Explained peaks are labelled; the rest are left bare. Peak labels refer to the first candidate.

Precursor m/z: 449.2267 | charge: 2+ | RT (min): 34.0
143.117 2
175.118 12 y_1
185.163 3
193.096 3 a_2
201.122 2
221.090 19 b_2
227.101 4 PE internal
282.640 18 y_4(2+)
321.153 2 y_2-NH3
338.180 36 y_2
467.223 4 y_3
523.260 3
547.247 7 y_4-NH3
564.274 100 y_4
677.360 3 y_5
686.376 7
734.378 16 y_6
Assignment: YGIPEYR
ID confidence: confident
PTMs: none
Precursor error: -0.4 ppm
Matched intensity: 93%
Bonds covered: 6 of 6
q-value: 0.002
Precursor neutral mass: 896.439 Da
Order not shown by the fragments: none

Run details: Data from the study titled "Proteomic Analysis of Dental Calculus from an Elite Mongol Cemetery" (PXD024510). Dental calculus demineralised and proteins extracted by SP3 modified for calculus, trypsin digestion; nanoLC on C18 HSS T3 column, Q Exactive or Q Exactive HF, data-dependent top-12 HCD. Sample details: organism: Homo sapiens; material: dental calculus (archaeological); extract: SP3 protein extraction, trypsin digest. Digest: trypsin.